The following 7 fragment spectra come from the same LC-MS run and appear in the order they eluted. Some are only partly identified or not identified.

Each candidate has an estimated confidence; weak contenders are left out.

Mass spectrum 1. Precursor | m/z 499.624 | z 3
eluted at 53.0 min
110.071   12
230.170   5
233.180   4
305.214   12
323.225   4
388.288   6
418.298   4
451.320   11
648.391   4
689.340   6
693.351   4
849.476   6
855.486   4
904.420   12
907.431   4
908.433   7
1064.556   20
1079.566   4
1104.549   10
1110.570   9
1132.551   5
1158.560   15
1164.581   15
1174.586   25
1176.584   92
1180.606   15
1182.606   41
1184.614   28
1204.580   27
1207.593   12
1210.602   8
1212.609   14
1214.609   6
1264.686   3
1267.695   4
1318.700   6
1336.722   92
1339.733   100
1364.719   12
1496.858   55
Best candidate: no reliable match
Measured neutral mass: 1495.850 Da

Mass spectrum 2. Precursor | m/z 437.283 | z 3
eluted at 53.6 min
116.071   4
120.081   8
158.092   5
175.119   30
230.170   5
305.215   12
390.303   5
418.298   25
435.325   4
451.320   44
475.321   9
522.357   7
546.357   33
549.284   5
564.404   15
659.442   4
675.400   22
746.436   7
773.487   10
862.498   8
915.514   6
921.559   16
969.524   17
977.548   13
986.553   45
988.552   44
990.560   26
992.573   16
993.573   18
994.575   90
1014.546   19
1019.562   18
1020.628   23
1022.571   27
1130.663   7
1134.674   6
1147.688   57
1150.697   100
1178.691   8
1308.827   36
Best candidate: (+304.21)-LGAEIAK(+304.21) (confidence 95%)
Share of listed intensity explained: 18% | Bond coverage: 6 of 6 | Measured neutral mass: 1308.827 Da | Termini: one end was not made by the enzyme
Assigned peaks:
* 305.215 = cleaved tag
* 390.303 = a1
* 418.298 = b1
* 451.320 = y1
* 475.321 = b2
* 522.357 = y2
* 546.357 = b3
* 675.400 = b4

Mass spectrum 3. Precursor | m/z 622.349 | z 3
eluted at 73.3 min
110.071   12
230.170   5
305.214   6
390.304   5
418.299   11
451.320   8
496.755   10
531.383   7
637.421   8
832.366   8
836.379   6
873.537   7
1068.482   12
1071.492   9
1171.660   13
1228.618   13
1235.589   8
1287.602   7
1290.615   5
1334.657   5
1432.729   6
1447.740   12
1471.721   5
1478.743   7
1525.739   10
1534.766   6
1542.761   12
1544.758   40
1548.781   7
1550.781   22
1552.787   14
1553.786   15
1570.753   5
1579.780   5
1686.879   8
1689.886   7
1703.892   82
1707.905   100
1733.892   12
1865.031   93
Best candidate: unidentified
Measured neutral mass: 1864.025 Da

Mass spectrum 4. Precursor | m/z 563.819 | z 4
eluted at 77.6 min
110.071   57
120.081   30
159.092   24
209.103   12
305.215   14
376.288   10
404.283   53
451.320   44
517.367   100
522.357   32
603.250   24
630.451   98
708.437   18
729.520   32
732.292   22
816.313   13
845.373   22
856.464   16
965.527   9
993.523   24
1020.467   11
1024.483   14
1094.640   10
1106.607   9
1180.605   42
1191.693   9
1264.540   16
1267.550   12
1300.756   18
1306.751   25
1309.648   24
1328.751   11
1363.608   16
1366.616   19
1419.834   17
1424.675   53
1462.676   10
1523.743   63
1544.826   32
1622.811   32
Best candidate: no reliable match
Measured neutral mass: 2251.247 Da

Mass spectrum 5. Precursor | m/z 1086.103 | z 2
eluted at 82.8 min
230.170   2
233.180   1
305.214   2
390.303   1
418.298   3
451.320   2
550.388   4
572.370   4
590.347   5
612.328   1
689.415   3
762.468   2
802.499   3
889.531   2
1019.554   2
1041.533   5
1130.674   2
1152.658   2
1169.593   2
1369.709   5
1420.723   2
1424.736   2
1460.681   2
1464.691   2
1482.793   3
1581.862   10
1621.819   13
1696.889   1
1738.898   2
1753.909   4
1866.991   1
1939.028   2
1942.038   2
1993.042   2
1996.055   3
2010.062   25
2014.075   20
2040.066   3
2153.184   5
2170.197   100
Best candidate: (+304.21)-LGDVISIQPC(+57.02)PDVK(+304.21) and a sodium ion in place of a proton (+21.982 Da), position not fixed by the fragments (confidence 90%)
Protein's organism: Rattus norvegicus | Measured neutral mass: 2170.191 Da
Assigned peaks:
* 305.214 = cleaved tag
* 390.303 = a1
* 418.298 = b1
* 451.320 = y1
* 550.388 = y2
* 590.347 = b3
* 689.415 = b4
* 802.499 = b5
* 889.531 = b6
* 1041.533 = y6
* 1130.674 = b8
* 1169.593 = y7
* 1369.709 = y9
* 1482.793 = y10
* 1581.862 = y11
* 1621.819 = b12
* 1696.889 = y12
* 1753.909 = y13

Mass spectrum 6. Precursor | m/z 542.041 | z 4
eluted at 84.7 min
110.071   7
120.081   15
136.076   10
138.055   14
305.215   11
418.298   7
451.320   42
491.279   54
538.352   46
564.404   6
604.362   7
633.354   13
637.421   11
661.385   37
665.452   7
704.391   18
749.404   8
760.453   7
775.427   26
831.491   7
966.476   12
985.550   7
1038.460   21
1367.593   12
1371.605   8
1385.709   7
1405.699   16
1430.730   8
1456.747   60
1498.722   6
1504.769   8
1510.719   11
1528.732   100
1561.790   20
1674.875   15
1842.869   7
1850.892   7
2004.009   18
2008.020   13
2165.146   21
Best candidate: (+304.21)-ADIGVAMGIVGSDVSK(+304.21) and a calcium ion in place of two protons (+37.947 Da), position not fixed by the fragments (confidence 90%)
Protein's organism: Rattus norvegicus | Measured neutral mass: 2164.135 Da
Assigned peaks:
* 305.215 = cleaved tag
* 451.320 = y1
* 491.279 = b2
* 538.352 = y2
* 604.362 = b3
* 637.421 = y3
* 661.385 = b4
* 760.453 = b5
* 831.491 = b6
* 1405.699 = y11
* 1504.769 = y12
* 1510.719 = b13-H2O
* 1528.732 = b13
* 1561.790 = y13
* 1674.875 = y14
* 2165.146 = precursor

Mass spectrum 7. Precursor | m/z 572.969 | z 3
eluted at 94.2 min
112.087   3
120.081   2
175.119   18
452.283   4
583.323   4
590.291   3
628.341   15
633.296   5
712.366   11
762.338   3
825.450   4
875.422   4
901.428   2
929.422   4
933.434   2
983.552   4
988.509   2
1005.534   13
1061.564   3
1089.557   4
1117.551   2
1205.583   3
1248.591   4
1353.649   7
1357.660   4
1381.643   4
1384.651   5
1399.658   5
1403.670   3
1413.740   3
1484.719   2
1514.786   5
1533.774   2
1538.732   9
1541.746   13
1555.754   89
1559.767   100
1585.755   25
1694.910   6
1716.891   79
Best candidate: (+304.21)-FMELLEPLNER with a sodium ion in place of a proton (+21.982 Da) (unlocalised) (confidence 90%)
Protein's organism: Rattus norvegicus | Measured neutral mass: 1715.885 Da
Assigned peaks:
* 112.087 = imm R-NH3
* 120.081 = imm F
* 175.119 = y1
* 452.283 = b1
* 583.323 = b2
* 628.341 = y5
* 712.366 = b3
* 762.338 = y6-NH3
* 825.450 = b4
* 875.422 = y7-NH3
* 988.509 = y8-NH3
* 1005.534 = y8
* 1061.564 = a6
* 1089.557 = b6
* 1117.551 = y9-NH3
* 1248.591 = y10-NH3
* 1413.740 = b9
* 1716.891 = precursor

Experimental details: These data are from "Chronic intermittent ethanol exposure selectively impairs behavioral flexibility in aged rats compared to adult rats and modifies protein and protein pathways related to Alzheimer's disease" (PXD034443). Species sampled: Rattus norvegicus. Recorded for this sample: material: hippocampus; time: aged (70 weeks old at start); tmt mix: ethanol gavage and water gavage rats; fraction: 7. The digesting enzyme was trypsin. Instrument: Q Exactive HF.